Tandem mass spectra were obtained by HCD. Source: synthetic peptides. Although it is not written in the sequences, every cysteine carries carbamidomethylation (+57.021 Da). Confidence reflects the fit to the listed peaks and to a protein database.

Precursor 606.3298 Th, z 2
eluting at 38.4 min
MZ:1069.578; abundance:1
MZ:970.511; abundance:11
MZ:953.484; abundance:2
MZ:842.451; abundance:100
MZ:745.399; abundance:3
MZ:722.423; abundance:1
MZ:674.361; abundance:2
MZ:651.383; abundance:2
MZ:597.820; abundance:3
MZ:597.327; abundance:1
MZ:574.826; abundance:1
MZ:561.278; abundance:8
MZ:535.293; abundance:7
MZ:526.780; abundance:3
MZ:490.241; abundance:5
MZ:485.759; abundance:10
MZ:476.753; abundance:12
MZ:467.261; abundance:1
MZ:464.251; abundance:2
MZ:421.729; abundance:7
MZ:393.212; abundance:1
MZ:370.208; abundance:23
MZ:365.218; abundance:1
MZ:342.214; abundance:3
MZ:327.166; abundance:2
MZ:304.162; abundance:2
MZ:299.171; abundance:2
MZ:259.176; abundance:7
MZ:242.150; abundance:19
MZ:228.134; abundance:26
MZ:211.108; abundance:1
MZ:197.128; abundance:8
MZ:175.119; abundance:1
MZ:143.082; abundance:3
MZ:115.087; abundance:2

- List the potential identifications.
  AAVQPALAWER, 99%

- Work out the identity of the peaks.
  115.087 -> a2, 143.082 -> b2, 175.119 -> y1, 228.134 -> VQ internal, 242.150 -> b3, 299.171 -> AVQ internal, 304.162 -> y2, 342.214 -> a4, 370.208 -> b4, 421.729 -> y7^2+, 467.261 -> b5, 476.753 -> y8-H2O^2+, 485.759 -> y8^2+, 490.241 -> y3, 526.780 -> y9-NH3^2+, 535.293 -> y9^2+, 561.278 -> y4, 597.327 -> precursor-H2O^2+, 597.820 -> precursor-NH3^2+, 651.383 -> b7, 674.361 -> y5, 722.423 -> b8, 745.399 -> y6, 842.451 -> y7, 953.484 -> y8-NH3, 970.511 -> y8, 1069.578 -> y9